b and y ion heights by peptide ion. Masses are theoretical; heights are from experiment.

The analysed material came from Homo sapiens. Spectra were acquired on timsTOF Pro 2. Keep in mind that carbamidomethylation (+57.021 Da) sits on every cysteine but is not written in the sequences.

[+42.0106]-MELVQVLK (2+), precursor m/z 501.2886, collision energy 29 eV
1) 260.20 | 4768 = y2
2) 303.10 | 4136 = b2
3) 359.27 | 4854 = y3
4) 416.18 | 2700 = b3
5) 487.32 | 4431 = y4
6) 515.25 | 2068 = b4
7) 586.39 | 9707 = y5
8) 643.31 | 2913 = b5
9) 699.48 | 10000 = y6
10) 742.38 | 548 = b6
11) 828.52 | 9453 = y7

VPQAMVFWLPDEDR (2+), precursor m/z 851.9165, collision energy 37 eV
1) 290.15 | 8350 = y2
2) 325.19 | 8350 = b3
3) 396.22 | 10000 = b4
4) 527.26 | 4944 = b5
5) 626.33 | 5933 = b6
6) 631.27 | 4175 = y5
7) 744.35 | 5605 = y6
8) 773.40 | 5166 = b7
9) 930.43 | 6152 = y7
10) 959.48 | 3845 = b8
11) 1072.56 | 2637 = b9
12) 1077.50 | 3735 = y8
13) 1176.57 | 1318 = y9
14) 1284.64 | 2966 = b11
15) 1307.61 | 1099 = y10
16) 1378.65 | 3955 = y11
17) 1413.69 | 2527 = b12
18) 1506.70 | 2637 = y12

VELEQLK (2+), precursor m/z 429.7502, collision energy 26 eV
1) 229.12 | 1426 = b2
2) 260.20 | 1832 = y2
3) 388.26 | 1583 = y3
4) 471.24 | 1516 = b4
5) 517.30 | 1222 = y4
6) 599.30 | 1742 = b5
7) 630.38 | 10000 = y5
8) 759.42 | 2917 = y6

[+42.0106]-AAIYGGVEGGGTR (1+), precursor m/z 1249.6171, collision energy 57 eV
1) 447.23 | 9648 = y5
2) 461.24 | 8247 = b4
3) 575.28 | 2106 = b6
4) 674.35 | 4211 = b7
5) 675.34 | 1930 = y7
6) 1136.57 | 10000 = y12

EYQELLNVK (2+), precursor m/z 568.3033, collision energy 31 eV
1) 246.18 | 529 = y2
2) 293.11 | 804 = b2
3) 360.22 | 3599 = y3
4) 421.17 | 690 = b3
5) 473.31 | 4333 = y4
6) 550.21 | 661 = b4
7) 586.39 | 5376 = y5
8) 663.30 | 590 = b5
9) 715.43 | 10000 = y6
10) 776.38 | 265 = b6
11) 843.49 | 6528 = y7
12) 890.43 | 118 = b7
13) 989.49 | 194 = b8
14) 1006.56 | 526 = y8

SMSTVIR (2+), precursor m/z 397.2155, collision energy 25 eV
1) 288.20 | 2798 = y2
2) 387.27 | 1642 = y3
3) 488.32 | 2277 = y4
4) 506.23 | 1567 = b5
5) 575.35 | 10000 = y5
6) 706.39 | 1045 = y6

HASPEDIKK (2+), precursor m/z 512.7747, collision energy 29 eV
1) 209.10 | 6372 = b2
2) 275.21 | 5659 = y2
3) 296.14 | 4121 = b3
4) 388.29 | 3735 = y3
5) 503.32 | 3406 = y4
6) 522.23 | 2693 = b5
7) 637.26 | 10000 = b6
8) 729.41 | 2913 = y6
9) 750.34 | 3296 = b7
10) 816.45 | 5166 = y7
11) 878.44 | 2803 = b8
12) 887.48 | 6045 = y8

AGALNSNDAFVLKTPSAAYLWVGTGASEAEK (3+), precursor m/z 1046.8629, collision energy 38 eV
1) 313.19 | 7417 = b4
2) 347.19 | 6519 = y3
3) 427.23 | 5845 = b5
4) 476.24 | 7979 = y4
5) 563.27 | 2360 = y5
6) 567.77 | 6743 = y11²⁺
7) 691.33 | 4495 = y7
8) 701.87 | 6743 = b14²⁺
9) 705.85 | 8203 = y13²⁺
10) 743.33 | 1461 = b8
11) 792.37 | 7417 = y8
12) 793.91 | 8540 = b16²⁺
13) 814.37 | 4944 = b9
14) 849.39 | 5396 = y9
15) 864.95 | 7192 = b18²⁺
16) 919.45 | 8315 = y18²⁺
17) 946.48 | 2810 = b19²⁺
18) 948.46 | 6294 = y10
19) 961.44 | 10000 = b10
20) 983.50 | 3933 = y19²⁺
21) 1003.02 | 6855 = b20²⁺
22) 1060.51 | 9775 = b11
23) 1096.06 | 6182 = b21²⁺
24) 1134.54 | 4719 = y11
25) 1145.60 | 5059 = b22²⁺
26) 1173.59 | 4944 = b12
27) 1174.11 | 5957 = b23²⁺
28) 1247.63 | 6294 = y12
29) 1256.14 | 2360 = y24²⁺
30) 1301.68 | 5396 = b13
31) 1410.69 | 3035 = y13
32) 1413.70 | 3259 = y27²⁺
33) 1432.22 | 9775 = b29²⁺
34) 1499.79 | 3933 = b15

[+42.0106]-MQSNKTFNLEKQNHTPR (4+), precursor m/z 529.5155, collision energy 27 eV
1) 272.17 | 5508 = y2
2) 302.12 | 4321 = b2
3) 373.22 | 6104 = y3
4) 389.15 | 4067 = b3
5) 440.74 | 5850 = y7²⁺
6) 503.19 | 4238 = b4
7) 505.26 | 10000 = y8²⁺
8) 510.28 | 5425 = y4
9) 561.80 | 6187 = y9²⁺
10) 618.83 | 10000 = y10²⁺
11) 624.32 | 6694 = y5
12) 631.29 | 4407 = b5
13) 692.36 | 4492 = y11²⁺
14) 732.33 | 3982 = b6
15) 742.88 | 8730 = y12²⁺
16) 752.38 | 7881 = y6
17) 803.39 | 5254 = b13²⁺
18) 806.93 | 4238 = y13²⁺
19) 863.95 | 3899 = y14²⁺
20) 879.40 | 7119 = b7
21) 880.47 | 6611 = y7
22) 993.45 | 3899 = b8
23) 1009.52 | 847 = y8
24) 1106.53 | 3645 = b9
25) 1236.64 | 3645 = y10

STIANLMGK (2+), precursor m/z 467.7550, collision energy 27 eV
1) 204.13 | 4922 = y2
2) 302.17 | 3691 = b3
3) 335.17 | 4231 = y3
4) 448.26 | 3462 = y4
5) 487.25 | 1000 = b5
6) 562.30 | 3999 = y5
7) 600.34 | 3462 = b6
8) 633.34 | 10000 = y6
9) 746.42 | 6152 = y7
10) 847.47 | 3845 = y8